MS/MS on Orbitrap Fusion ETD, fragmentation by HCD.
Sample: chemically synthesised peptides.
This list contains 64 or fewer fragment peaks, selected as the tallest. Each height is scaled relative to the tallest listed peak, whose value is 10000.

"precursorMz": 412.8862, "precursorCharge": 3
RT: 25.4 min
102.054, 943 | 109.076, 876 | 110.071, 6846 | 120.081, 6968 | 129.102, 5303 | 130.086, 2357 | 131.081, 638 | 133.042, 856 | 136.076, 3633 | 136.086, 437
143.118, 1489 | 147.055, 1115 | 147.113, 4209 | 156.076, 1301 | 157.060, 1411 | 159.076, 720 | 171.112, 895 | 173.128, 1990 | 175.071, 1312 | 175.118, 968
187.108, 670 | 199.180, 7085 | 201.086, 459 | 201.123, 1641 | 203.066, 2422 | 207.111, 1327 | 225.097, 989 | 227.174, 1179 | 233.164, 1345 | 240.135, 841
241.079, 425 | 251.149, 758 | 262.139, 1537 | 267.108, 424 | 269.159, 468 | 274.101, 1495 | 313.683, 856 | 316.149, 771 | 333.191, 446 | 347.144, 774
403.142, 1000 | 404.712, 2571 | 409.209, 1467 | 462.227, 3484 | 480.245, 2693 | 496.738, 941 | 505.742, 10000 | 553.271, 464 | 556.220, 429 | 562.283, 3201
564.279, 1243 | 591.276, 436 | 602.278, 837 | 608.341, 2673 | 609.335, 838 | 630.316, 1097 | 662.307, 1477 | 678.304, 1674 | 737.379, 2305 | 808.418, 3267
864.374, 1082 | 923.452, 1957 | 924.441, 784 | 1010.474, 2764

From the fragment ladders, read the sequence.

At charge 3+, a precursor m/z of 412.8862 gives a neutral mass of 1235.637 Da.

The y ions, taken from the C-terminus, build up from water plus a proton (19.018):
y1 147.113: +128.095 = K
y2 262.139: +115.026 = D
y3 409.209: +147.070 = F
y4 480.245: +71.036 = A
y5 608.341: +128.096 = K
y6 737.379: +129.038 = E
y7 808.418: +71.039 = A
y8 923.452: +115.034 = D
Difference between MH+ and the last y ion: 313.19 = a gap, left open

The steps fix [313.19 Da]DAEKAFDK, where a mass stands for residues that they leave open.

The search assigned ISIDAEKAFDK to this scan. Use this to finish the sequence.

ISI weighs 313.200, for the gap of 313.19.
Peptide mass: 1235.640 Da (calculated).

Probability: 99%
Peak labels: 147.11 y1, 262.14 y2, 409.21 y3, 480.25 y4, 608.34 y5, 737.38 y6, 808.42 y7, 404.71 y7²⁺, 923.45 y8, 462.23 y8²⁺, 562.28 y10²⁺, 201.12 b2, 129.10 y1-H2O, 130.09 y1-NH3, 173.13 a2, 316.15 internal SID, 102.05 Imm-E, 120.08 Imm-F, 609.34 y5 M+1, 924.44 y8 M+1